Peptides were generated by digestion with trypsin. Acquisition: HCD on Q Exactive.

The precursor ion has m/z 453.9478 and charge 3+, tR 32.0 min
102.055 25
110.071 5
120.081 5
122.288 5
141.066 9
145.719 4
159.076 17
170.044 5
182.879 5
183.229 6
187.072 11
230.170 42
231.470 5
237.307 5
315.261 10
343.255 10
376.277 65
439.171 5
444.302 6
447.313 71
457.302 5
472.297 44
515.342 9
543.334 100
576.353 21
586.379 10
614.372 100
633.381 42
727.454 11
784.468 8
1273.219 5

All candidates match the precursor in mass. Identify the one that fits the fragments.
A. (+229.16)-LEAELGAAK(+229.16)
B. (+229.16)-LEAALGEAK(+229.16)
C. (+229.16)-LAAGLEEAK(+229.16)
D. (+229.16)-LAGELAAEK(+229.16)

Answer: B
b and y ions matched: 5 for A, 10 for B, 5 for C and 4 for D.

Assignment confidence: 99%
Ion assignments: imm. E at 102.055 | internal GE-CO at 159.076 | internal GE at 187.072 | whole tag at 230.170 | a1 at 315.261 | b1 at 343.255 | y1 at 376.277 | a2 at 444.302 | y2 at 447.313 | b2 at 472.297 | a3 at 515.342 | b3 at 543.334 | y3 at 576.353 | a4 at 586.379 | b4 at 614.372 | y4 at 633.381 | b5 at 727.454 | b6 at 784.468